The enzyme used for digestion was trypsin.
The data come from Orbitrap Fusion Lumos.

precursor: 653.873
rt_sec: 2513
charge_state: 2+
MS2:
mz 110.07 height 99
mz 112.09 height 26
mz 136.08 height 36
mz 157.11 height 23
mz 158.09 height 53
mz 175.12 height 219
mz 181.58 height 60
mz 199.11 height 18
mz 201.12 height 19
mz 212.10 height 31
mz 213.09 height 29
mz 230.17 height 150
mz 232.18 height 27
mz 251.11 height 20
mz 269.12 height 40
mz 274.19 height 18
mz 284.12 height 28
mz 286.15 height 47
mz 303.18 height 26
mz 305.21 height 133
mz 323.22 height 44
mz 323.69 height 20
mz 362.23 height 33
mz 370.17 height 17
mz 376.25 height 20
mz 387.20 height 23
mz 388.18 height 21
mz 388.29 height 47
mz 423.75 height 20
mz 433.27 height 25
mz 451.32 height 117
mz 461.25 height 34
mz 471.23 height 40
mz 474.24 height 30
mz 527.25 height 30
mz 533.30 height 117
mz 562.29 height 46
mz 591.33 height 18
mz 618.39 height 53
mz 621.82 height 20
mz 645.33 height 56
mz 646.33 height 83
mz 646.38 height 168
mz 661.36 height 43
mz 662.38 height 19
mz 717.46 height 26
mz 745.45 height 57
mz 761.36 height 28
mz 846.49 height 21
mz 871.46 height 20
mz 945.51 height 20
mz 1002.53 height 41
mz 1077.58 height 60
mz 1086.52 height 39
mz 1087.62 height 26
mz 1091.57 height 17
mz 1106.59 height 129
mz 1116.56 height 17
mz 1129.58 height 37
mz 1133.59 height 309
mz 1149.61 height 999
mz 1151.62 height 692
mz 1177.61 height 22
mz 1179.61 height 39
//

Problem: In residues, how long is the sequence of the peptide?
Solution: Its length is 10 residues.

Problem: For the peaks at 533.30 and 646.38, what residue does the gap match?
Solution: The gap equals 113.08 and corresponds to leucine or isoleucine (L/I), which has a residue mass of 113.08.

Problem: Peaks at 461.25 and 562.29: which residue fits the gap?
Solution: A residue mass of 101.05, that of threonine (T), matches the observed gap of 101.04.

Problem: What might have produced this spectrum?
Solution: (tmtpro)-GGNLVTGTQR (high)

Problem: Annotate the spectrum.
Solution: imm R-NH3 (112.09); y1-H2O (157.11); y1-NH3 (158.09); y1 (175.12); y2-NH3 (286.15); y2 (303.18); cleaved tag (305.21); b1 (362.23); y3-NH3 (387.20); y4 (461.25); b3 (533.30); y5 (562.29); a4 (618.39); b4 (646.38); y6 (661.36); a5 (717.46); b5 (745.45); b6 (846.49); y8-NH3 (871.46); y9 (945.51)

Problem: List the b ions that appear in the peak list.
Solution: b1, b3, b4, b5 and b6.

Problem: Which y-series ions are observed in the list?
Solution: y1, y2, y4, y5, y6 and y9.

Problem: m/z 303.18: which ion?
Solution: Assignment for m/z 303.18: y2, i.e. the last 2 residues (QR), charge 1+.